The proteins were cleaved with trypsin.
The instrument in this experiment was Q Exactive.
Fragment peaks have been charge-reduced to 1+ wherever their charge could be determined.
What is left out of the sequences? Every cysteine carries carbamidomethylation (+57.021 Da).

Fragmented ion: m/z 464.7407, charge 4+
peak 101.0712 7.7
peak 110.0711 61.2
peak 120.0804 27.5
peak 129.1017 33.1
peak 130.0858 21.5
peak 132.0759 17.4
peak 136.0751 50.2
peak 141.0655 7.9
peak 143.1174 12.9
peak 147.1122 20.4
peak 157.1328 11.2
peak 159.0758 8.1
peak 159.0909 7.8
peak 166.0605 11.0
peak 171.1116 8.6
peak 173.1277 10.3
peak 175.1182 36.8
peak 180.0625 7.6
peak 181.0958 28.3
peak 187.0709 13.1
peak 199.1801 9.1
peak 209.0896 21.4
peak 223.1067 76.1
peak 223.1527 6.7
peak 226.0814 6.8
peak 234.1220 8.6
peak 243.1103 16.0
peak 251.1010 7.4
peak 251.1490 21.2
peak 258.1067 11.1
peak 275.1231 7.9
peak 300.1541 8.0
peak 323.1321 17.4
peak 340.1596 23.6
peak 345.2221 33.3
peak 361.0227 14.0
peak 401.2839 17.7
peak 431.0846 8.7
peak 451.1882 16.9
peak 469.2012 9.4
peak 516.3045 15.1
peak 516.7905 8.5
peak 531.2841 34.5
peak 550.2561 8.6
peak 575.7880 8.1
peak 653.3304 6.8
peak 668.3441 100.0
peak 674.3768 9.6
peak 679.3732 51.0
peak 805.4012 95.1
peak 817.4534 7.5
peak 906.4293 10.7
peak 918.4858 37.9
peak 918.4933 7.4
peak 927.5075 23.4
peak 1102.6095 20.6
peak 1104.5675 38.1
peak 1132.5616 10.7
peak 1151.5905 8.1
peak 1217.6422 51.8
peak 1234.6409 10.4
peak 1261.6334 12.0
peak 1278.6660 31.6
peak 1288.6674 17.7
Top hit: EPNQVADAIIHHADVAR
ID confidence: 99%
Modified residues: none
Calculated mass: 1854.9337 Da
Share of listed intensity explained: 43%
Backbone bonds with an ion: 10 of 16
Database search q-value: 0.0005
Observed mass: 1854.934 Da
Interpreted peaks: y1 175.1182, y3 345.2221, y5 531.2841, y6 668.3441, y7 805.4012, y8 918.4933, y10 1102.6095, y11 1217.6422, y12 1288.6674, b4 469.2012, b2-H2O 209.0896, b3-H2O 323.1321, b4-H2O 451.1882, b5-H2O 550.2561, int ADA 258.1067, int DAI 300.1541, int PNQ 340.1596, Imm-Q 101.0712, Imm-H 110.0711